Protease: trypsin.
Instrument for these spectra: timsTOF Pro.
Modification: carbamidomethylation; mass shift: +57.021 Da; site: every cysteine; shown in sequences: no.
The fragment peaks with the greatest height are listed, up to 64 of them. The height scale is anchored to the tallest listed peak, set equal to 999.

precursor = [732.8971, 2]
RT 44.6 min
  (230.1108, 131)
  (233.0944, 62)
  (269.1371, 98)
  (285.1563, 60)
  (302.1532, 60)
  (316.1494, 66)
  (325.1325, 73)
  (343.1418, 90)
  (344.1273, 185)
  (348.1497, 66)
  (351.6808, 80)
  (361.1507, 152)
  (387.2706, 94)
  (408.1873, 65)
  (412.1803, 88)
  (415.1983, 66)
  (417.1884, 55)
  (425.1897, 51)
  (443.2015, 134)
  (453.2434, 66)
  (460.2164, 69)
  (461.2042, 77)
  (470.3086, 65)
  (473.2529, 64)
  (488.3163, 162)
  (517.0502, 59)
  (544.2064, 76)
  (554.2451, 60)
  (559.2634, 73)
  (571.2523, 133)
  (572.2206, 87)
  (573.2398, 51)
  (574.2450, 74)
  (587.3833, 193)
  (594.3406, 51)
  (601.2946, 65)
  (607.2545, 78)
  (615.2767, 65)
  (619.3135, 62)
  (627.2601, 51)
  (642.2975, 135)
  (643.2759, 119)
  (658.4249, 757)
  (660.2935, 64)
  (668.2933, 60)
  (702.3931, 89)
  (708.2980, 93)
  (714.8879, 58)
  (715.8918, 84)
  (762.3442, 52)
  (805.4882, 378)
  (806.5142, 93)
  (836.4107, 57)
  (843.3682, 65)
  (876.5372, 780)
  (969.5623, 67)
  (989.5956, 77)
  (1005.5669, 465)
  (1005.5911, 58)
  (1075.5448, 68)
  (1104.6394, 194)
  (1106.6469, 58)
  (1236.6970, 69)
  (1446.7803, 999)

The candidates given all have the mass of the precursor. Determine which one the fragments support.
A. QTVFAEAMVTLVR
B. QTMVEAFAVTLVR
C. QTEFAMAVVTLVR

Result: B, QTMVEAFAVTLVR. Count the b and y ions that match: 4 for A, 12 for B and 6 for C.

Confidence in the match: 0.99
Fragment matches: 876.5372 y8, 658.4249 y6, 1005.5669 y9, 805.4882 y7, 1104.6394 y10, 587.3833 y5, 344.1273 b3-NH3, 488.3163 y4, 361.1507 b3, 642.2975 b6-H2O, 443.2015 b4-NH3, 571.2523 b5-H2O, 230.1108 b2, 643.2759 b6-NH3, 387.2706 y3, 343.1418 b3-H2O, 461.2042 int(TMVE), 460.2164 b4, 470.3086 y4-H2O, 660.2935 b6, 233.0944 int(TM)